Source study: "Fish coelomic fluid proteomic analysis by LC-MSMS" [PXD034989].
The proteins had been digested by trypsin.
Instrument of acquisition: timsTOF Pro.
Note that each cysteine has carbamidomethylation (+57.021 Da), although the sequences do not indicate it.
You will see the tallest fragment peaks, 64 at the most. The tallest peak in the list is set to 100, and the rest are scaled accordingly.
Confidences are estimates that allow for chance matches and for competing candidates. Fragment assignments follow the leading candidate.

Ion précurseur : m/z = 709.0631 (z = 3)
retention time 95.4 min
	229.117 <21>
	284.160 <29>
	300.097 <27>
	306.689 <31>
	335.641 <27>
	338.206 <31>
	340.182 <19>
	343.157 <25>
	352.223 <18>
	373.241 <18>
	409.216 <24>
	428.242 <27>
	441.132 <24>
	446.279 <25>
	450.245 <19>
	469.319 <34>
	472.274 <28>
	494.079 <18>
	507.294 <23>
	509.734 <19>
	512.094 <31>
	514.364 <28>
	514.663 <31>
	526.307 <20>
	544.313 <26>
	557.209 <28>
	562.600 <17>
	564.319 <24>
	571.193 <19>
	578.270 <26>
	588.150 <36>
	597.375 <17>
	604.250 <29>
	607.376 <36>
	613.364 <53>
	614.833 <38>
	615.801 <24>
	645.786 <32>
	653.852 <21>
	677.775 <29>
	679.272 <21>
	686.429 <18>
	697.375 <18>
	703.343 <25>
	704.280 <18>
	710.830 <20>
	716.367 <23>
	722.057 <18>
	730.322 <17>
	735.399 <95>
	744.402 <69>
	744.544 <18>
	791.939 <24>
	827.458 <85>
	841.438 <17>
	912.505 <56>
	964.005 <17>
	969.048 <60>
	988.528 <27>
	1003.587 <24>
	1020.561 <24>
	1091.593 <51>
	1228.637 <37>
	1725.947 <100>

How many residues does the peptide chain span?
20 residues in total.

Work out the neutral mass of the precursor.
Result 2124.167 Da; calc: (m/z − 1.00728) × 3.

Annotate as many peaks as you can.
284.160 b3-H2O, 472.274 b5, 544.313 b12-H2O²⁺, 613.364 y5, 614.833 y10²⁺, 735.399 y13²⁺, 744.402 y6, 791.939 y14²⁺, 827.458 y15²⁺, 912.505 y17²⁺, 969.048 y18²⁺, 1020.561 y8, 1091.593 y9, 1228.637 y10

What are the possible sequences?
STLVAALGALHALYMPLEVR (99%)

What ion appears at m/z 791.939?
At m/z 791.939 the ion is y14²⁺, which denotes the last 14 residues (LGALHALYMPLEVR), charge 2+.

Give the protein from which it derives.
DNA sliding clamp PCNA (zgc:152830, A0A8C7Q5C0, Oncorhynchus mykiss), residues 120 to 139 (not unique: other genes encoding it, 3).